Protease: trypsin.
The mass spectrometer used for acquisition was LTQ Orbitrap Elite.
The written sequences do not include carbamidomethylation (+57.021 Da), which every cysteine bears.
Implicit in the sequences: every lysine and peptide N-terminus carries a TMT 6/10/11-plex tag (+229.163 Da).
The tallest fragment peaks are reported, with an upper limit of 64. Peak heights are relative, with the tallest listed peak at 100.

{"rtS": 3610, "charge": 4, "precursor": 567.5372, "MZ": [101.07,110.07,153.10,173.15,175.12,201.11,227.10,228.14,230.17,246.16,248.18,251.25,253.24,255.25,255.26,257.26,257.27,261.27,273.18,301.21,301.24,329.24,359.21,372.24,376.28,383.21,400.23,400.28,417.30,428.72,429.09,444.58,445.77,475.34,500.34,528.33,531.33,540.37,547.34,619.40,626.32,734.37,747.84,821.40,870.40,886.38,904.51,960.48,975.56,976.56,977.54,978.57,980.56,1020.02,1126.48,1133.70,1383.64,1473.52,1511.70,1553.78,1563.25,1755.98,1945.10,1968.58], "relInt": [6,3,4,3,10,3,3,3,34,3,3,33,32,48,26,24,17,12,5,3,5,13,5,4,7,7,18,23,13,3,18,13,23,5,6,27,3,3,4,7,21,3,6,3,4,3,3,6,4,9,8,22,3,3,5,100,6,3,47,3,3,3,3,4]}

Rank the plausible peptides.
VAQPMQTRPCNEPEPQR [0.99]

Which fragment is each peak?
* 101.07 = Imm-Q
* 175.12 = y1
* 230.17 = tag ion
* 301.24 = a1
* 329.24 = b1
* 383.21 = y3-NH3
* 400.23 = y3
* 400.28 = b2
* 500.34 = a3
* 528.33 = b3
* 626.32 = y5
* 747.84 = y12-NH3(2+)
* 821.40 = b12(2+)
* 870.40 = y14(2+)
* 1383.64 = y11
* 1511.70 = y12

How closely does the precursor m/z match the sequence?
Against the calculated m/z of 567.5360, the error is +2.1 ppm.

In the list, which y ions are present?
y1, y3, y5, y11, y12 and y14.

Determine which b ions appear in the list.
b1, b2, b3 and b12.